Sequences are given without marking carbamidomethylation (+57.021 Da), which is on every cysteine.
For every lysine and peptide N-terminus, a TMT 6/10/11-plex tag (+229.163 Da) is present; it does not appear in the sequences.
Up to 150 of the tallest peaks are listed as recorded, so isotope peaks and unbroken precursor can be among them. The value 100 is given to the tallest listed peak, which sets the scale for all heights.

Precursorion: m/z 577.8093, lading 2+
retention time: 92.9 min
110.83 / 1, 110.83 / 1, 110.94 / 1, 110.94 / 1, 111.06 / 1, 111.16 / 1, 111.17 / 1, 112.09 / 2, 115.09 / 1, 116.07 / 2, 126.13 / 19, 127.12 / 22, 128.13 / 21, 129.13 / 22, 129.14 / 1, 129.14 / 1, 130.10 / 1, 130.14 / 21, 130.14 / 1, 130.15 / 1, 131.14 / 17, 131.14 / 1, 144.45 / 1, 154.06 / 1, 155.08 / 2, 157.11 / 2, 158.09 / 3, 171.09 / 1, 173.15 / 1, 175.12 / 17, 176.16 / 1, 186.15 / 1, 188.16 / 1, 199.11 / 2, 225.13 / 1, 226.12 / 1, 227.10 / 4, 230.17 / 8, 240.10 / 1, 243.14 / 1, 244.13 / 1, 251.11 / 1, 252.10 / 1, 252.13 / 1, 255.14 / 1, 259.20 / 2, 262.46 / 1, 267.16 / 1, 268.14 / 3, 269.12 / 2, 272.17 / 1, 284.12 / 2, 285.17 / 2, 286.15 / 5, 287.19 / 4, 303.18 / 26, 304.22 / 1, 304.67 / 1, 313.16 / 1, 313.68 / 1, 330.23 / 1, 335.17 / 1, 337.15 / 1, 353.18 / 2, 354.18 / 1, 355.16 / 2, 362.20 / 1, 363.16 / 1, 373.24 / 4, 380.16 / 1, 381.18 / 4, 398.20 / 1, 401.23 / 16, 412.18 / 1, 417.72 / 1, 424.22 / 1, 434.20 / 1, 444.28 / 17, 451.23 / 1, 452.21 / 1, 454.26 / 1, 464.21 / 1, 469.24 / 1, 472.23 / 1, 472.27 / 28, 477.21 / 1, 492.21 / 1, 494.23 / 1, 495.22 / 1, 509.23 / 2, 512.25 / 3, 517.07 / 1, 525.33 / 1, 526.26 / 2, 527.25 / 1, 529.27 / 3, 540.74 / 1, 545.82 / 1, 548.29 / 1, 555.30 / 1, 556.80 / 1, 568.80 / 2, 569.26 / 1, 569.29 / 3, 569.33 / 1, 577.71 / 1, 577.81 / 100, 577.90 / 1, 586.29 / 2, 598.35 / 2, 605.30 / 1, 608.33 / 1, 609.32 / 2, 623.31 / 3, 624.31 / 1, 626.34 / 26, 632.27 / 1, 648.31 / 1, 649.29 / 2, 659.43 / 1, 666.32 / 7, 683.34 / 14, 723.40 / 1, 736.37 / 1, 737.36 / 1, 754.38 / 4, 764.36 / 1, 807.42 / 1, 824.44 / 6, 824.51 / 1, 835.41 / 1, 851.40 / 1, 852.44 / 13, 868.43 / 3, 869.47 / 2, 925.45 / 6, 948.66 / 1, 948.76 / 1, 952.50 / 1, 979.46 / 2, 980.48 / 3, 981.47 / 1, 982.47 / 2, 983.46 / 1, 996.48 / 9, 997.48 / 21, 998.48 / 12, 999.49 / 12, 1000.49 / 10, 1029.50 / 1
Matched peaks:
175.12: y1 +R
303.18: y2 +Q
529.27: y4 +PE
586.29: y5 +G
683.34: y6 +P
754.38: y7 +A
868.43: y8 +N
287.19: b1 +G
401.23: b2 +N
472.27: b3 +A
569.33: b4 +P
626.34: b5 +G
723.40: b6 +P
852.44: b7 +E
157.11: y1-18
158.09: y1-17
285.17: y2-18
286.15: y2-17
512.25: y4-17
666.32: y6-17
736.37: y7-18
737.36: y7-17
851.40: y8-17
454.26: b3-18
608.33: b5-18
609.32: b5-17
835.41: b7-17
259.20: a1
373.24: a2
444.28: a3
598.35: a5
824.44: a7
568.80: prec-18^2+
569.29: prec-17^2+
577.81: prec^2+
155.08: int. PG
199.11: int. PE-28
226.12: int. APG
227.10: int. PE
252.13: int. PGP
284.12: int. GPE
337.15: int. PEQ-18
355.16: int. PEQ
381.18: int. PGPE
412.18: int. GPEQ
509.23: int. PGPEQ
112.09: immonium R-17
230.17: whole tag
126.13: tag reporter
127.12: tag reporter
128.13: tag reporter
129.13: tag reporter
129.14: tag reporter
129.14: tag reporter
130.14: tag reporter
130.14: tag reporter
130.15: tag reporter
131.14: tag reporter
131.14: tag reporter
Proposed sequence: GNAPGPEQR
Confidence: 99%
Mods: only the fixed ones | Formula: C45[13C]4H80N15[15N]O16 | Precursor error: -0.2 ppm | Matched intensity: 77% | Backbone bonds with an ion: 8 of 8 | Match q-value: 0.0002 | Taxon: Chlamydomonas reinhardtii | Neutral mass: 1153.604 Da | Stretches of unproven order: none

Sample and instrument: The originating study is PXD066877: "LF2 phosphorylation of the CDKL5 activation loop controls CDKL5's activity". Derived from Chlamydomonas reinhardtii. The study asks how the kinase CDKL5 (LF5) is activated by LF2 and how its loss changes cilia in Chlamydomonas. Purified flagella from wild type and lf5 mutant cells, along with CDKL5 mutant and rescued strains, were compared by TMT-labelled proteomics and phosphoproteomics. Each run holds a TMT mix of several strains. The sample: method: TMT 6-plex, Q Exactive Plus. The peptides come from proteins digested with trypsin. Fragmentation = HCD.